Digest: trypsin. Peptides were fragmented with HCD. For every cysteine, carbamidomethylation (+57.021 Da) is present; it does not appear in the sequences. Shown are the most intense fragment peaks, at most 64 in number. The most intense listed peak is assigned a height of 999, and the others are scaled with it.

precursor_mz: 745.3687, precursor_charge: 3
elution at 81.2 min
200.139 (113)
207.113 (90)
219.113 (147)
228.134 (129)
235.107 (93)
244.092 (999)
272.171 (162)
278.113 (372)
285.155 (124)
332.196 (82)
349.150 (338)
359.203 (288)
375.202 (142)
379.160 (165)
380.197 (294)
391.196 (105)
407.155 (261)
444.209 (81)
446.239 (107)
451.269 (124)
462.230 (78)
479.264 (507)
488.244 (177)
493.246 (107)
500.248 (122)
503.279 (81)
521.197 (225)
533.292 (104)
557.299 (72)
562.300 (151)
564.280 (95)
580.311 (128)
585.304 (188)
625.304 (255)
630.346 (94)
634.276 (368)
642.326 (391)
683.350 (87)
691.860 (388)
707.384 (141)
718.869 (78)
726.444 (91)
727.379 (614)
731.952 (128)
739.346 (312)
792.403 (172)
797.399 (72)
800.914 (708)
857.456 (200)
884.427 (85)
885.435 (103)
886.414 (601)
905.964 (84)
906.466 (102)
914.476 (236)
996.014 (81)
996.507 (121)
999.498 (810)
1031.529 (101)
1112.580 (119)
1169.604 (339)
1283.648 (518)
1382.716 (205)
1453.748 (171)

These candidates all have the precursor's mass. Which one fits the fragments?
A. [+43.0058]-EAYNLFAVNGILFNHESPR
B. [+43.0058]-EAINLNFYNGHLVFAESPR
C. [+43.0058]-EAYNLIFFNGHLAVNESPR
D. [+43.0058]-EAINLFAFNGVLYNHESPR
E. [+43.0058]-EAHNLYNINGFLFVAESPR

The answer is [+43.0058]-EAYNLFAVNGILFNHESPR, option A.

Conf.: 0.99
Assignments: internal NL-CO (200.139), internal AY-CO (207.113), internal FA (219.113), internal NL (228.134), internal AY (235.107), b2 (244.092), y2 (272.171), internal YN (278.113), internal AVN (285.155), internal LFA (332.196), internal AYN (349.150), y3 (359.203), internal NLF (375.202), a3 (379.160), internal YNL (391.196), b3 (407.155), internal NLFA (446.239), internal AYNL (462.230), y4 (488.244), y8^2 (500.248), b4 (521.197), y10^2 (585.304), y5 (625.304), b5 (634.276), y11^2 (642.326), y12-NH3^2 (683.350), y12^2 (691.860), y13-NH3^2 (718.869), y13^2 (727.379), y6 (739.346), y14-NH3^2 (792.403), y14^2 (800.914), y15^2 (857.456), y7 (886.414), y16-NH3^2 (905.964), y16-NH3^2+i (906.466), y16^2 (914.476), y17^2 (996.014), y17^2+i (996.507), y8 (999.498), y18^2 (1031.529), y9 (1112.580), y10 (1169.604), y11 (1283.648), y12 (1382.716), y13 (1453.748)